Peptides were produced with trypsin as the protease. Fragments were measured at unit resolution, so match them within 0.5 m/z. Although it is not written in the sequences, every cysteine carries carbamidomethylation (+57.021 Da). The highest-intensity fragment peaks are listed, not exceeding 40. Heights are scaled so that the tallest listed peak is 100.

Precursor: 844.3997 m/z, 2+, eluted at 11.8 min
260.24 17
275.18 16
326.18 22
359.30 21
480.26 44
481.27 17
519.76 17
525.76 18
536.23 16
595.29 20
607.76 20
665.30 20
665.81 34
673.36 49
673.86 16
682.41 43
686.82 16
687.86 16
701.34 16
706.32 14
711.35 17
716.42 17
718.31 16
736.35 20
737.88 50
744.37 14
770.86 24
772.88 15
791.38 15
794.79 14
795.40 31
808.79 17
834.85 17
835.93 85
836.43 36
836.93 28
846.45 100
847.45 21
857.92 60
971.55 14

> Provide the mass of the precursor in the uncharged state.
M = (m/z − 1.00728) × 2 = 1686.785 Da.

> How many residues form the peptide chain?
Number of residues: 14.

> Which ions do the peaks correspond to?
260.24 (y2 +LK), 359.30 (y3 +V), 716.42 (y6 +NNE), 673.36 (y11++), 737.88 (y12++ +E), 480.26 (b4), 595.29 (b5 +D), 326.18 (b3-NH3), 481.27 (b4 M+1)

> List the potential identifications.
* VNEHDTFENNEVLK | 0.99

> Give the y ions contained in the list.
y2, y3, y6, y11 and y12.